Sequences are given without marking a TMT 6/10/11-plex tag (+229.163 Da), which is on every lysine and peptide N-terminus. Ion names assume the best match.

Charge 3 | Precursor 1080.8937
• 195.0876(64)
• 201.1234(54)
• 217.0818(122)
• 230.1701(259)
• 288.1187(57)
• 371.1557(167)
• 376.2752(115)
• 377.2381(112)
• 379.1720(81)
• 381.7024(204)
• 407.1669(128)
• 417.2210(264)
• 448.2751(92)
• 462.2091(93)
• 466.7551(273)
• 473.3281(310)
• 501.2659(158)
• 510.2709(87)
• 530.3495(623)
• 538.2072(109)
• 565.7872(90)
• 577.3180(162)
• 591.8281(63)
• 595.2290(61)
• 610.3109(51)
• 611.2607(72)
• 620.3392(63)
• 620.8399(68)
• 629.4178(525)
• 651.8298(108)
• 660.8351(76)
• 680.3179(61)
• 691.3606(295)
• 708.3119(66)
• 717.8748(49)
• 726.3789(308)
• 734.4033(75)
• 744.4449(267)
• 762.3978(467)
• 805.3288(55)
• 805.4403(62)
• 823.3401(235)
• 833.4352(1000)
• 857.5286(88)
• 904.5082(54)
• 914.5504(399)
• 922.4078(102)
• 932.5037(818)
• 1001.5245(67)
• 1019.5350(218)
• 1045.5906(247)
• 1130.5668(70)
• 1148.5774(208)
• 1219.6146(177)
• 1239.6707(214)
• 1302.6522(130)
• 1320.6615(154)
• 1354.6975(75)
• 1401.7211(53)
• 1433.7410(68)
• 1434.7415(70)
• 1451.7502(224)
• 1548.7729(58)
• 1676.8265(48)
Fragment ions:
376.2752: y1
473.3281: y2
530.3495: y3
629.4178: y4
744.4449: y5
857.5286: y6
914.5504: y7
1045.5906: y8
591.8281: y9 2+
1239.6707: y10
620.3392: y10 2+
1354.6975: y11
1451.7502: y12
726.3789: y12 2+
377.2381: b1
448.2751: b2
577.3180: b3
691.3606: b4
762.3978: b5
833.4352: b6
932.5037: b7
1019.5350: b8
1148.5774: b9
1219.6146: b10
1320.6615: b11
1548.7729: b13
1676.8265: b15
1433.7410: y12-H2O
1001.5245: b8-H2O
1130.5668: b9-H2O
1302.6522: b11-H2O
1401.7211: b12-H2O
734.4033: a5
805.4403: a6
904.5082: a7
195.0876: int GH
201.1234: int TV
217.0818: int SE
288.1187: int SEA
407.1669: int PDGH
538.2072: int PDGHM
595.2290: int PDGHMG
230.1701: intact tag
620.8399: y10 2+ 13C
1434.7415: y12-H2O 13C
Putative peptide: FAENAAVSEATVEAGIPDGHMGLDVGPK
Reliability: secure
PTMs: only the fixed ones | Elemental formula: C136[13C]8H228N34[15N]2O46S | Theoretical neutral mass: 3239.6538 Da | Precursor mass error: +1.7 ppm | Backbone bonds with an ion: 25 of 27 | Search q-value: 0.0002 | Organism: Drosophila melanogaster | Residues the ladder does not order: V12-E13, A14-G15

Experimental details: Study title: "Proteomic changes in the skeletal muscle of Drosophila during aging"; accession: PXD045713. The sample was sourced from Drosophila melanogaster. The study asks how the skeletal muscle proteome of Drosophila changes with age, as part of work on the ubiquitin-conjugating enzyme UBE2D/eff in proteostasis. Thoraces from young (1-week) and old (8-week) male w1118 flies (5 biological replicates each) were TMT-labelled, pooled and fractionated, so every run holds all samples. Recorded for this sample: run type: fraction series; strain: w1118; material: thorax (skeletal muscle), male; mixed conditions: age 1 week and 8 weeks; fraction: 10. Digestion of the proteins employed trypsin. The instrument was Orbitrap Fusion, and the fragmentation method was HCD.